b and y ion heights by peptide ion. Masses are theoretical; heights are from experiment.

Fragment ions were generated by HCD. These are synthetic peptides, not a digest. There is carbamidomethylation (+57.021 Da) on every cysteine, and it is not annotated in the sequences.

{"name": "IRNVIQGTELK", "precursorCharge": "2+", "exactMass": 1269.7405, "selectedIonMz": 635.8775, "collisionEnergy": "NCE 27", "peaks": [[147.113,38,"y1"],[260.197,54,"y2"],[547.309,15,"y5"],[596.388,23,"b5"],[724.446,23,"b6"],[882.516,8,"b8"],[1001.563,8,"y9"],[1011.558,100,"b9"],[1124.642,38,"b10"]]}

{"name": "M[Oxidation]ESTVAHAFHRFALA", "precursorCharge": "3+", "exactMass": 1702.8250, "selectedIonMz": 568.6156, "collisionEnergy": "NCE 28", "peaks": [[203.139,5,"y2"],[277.085,24,"b2"],[364.117,6,"b3"],[386.668,5,"b7++"],[422.187,5,"b8++"],[431.240,3,"y7++"],[465.165,2,"b4"],[466.759,5,"y8++"],[535.288,22,"y9++"],[570.807,19,"y10++"],[577.346,6,"y5"],[620.341,27,"y11++"],[670.865,36,"y12++"],[714.381,100,"y13++"],[751.354,7,"b13++"],[778.902,22,"y14++"],[807.896,4,"b14++"],[861.473,13,"y7"],[932.510,12,"y8"],[1069.569,3,"y9"]]}

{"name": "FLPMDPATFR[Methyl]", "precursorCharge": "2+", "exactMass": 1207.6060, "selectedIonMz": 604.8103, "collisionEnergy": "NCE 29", "peaks": [[189.135,1,"y1"],[261.160,8,"b2"],[303.174,2,"y5++"],[360.687,1,"y6++"],[474.734,100,"y8++"],[508.288,1,"y4"],[531.276,3,"y9++"],[605.341,58,"y5"],[720.367,34,"y6"],[851.408,15,"y7"],[948.461,48,"y8"]]}

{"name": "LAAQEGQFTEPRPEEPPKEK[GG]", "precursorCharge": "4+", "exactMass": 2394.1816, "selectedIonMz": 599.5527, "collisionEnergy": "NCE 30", "peaks": [[185.128,40,"b2"],[256.166,10,"b3"],[261.156,8,"y1"],[356.703,17,"y5++"],[384.224,10,"b4"],[390.198,4,"y2"],[513.267,10,"b5"],[518.293,2,"y3"],[570.288,5,"b6"],[609.307,15,"y14+++"],[612.323,1,"y9++"],[615.346,14,"y4"],[660.849,100,"y10++"],[698.347,17,"b7"],[712.399,23,"y5"],[725.370,26,"y11++"],[761.373,3,"y19+++"],[775.894,65,"y12++"],[841.441,4,"y6"],[842.402,3,"b15++"],[845.415,4,"b8"],[849.428,51,"y13++"],[913.458,7,"y14++"],[941.968,15,"y15++"],[1006.490,12,"y16++"],[1067.537,4,"y8"],[1172.558,2,"b11"]]}

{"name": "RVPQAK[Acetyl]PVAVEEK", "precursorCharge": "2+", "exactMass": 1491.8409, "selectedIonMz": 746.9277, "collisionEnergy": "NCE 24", "peaks": [[147.113,35,"y1"],[256.177,11,"b2"],[276.155,75,"y2"],[405.198,33,"y3"],[495.298,45,"b9++"],[504.266,23,"y4"],[544.832,36,"b10++"],[552.325,8,"b5"],[575.304,27,"y5"],[609.354,12,"b11++"],[722.431,71,"b6"],[771.425,42,"y7"],[918.552,29,"b8"],[989.589,40,"b9"],[1088.657,54,"b10"],[1217.700,100,"b11"],[1237.679,11,"y11"],[1346.743,55,"b12"]]}

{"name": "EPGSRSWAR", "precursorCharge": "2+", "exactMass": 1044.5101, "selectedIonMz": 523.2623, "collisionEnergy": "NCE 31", "peaks": [[175.119,8,"y1"],[246.156,1,"y2"],[410.215,1,"y7++"],[432.235,1,"y3"],[458.741,100,"y8++"],[519.267,6,"y4"],[871.406,4,"b8"]]}